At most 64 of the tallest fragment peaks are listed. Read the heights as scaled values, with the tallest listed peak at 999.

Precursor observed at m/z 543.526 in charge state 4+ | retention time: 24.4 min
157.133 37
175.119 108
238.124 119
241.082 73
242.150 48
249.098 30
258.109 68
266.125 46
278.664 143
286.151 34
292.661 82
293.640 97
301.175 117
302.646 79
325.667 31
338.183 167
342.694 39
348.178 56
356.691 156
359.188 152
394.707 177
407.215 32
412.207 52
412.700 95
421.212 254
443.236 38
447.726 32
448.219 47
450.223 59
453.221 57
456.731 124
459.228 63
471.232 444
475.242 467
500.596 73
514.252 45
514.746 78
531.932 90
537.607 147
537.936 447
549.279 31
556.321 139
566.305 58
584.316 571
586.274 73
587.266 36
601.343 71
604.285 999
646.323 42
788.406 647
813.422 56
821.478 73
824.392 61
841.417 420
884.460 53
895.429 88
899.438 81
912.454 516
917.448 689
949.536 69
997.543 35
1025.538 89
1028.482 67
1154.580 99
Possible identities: none found
Several fragments fit a peptide of similar m/z: ERGQLQEAIEHYR/3 at m/z 543.61, with 175.119: y1, 286.151: b2, 338.183: y2, 471.232: b4, 475.242: y3, 584.316: b5, 604.285: y4, 788.406: y6, 841.417: b7, 912.454: b8, 917.448: y7, 1025.538: b9, 1154.580: b10

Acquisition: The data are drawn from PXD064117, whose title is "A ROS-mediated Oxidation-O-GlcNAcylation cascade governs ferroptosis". Source organism: Homo sapiens. The study examines how ferroptosis-induced reactive oxygen species oxidise and activate O-GlcNAc transferase (OGT), which O-GlcNAcylates FOXK2 to drive SLC7A11 transcription and ferroptosis resistance in hepatocellular carcinoma. Immunoprecipitated FOXK2 and gel-purified OGT were digested and analysed by LC-MS/MS to map O-GlcNAcylation and oxidation sites. Sample details: material: gel band of OGT protein; extract: SDS-PAGE in-gel trypsin digest. The protein sample was treated with trypsin for digestion. Spectra were acquired by HCD fragmentation; the instrument was Orbitrap Fusion Lumos.